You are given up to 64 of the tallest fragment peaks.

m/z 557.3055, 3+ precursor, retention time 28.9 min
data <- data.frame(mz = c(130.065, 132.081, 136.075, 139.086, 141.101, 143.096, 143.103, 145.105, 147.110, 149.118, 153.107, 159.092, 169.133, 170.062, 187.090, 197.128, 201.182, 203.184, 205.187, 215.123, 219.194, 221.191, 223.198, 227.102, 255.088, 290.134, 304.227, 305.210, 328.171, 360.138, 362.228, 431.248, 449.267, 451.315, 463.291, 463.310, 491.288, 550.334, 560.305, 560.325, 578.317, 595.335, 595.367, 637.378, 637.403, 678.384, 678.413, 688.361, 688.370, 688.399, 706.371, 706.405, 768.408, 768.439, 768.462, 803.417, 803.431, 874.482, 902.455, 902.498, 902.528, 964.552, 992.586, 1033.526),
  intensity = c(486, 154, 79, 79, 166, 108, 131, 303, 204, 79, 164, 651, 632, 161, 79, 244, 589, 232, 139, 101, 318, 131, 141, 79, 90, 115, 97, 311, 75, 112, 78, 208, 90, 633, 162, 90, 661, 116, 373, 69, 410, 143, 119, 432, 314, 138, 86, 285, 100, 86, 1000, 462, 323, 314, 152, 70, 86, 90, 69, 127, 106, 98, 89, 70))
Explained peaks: 451.315 y1 +K[iTRAQ8plex]; 637.403 y2 +W; 768.439 y3 +M; 964.552 y5 +PV; 491.288 b1 +[iTRAQ8plex]-W; 578.317 b2 +S; 706.371 b3 +Q; 803.431 b4 +P; 902.498 b5 +V; 1033.526 b6 +M; 560.305 b2-H2O; 688.370 b3-H2O; 463.291 a1; 550.334 a2; 678.384 a3; 328.171 PVM internal; 159.092 Imm-W; 305.210 tag ion
Candidate: [iTRAQ8plex]-WSQPVMWK[iTRAQ8plex] (high, 99%)
Mods: an iTRAQ 8-plex tag on the N-terminus and an iTRAQ 8-plex tag on K8; Calculated mass: 1668.9271 Da; Precursor neutral mass: 1668.895 Da

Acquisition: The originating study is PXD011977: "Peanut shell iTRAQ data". Material from Arachis hypogaea was analysed. Protein digestion was performed with trypsin. Acquisition instrument: TripleTOF 5600.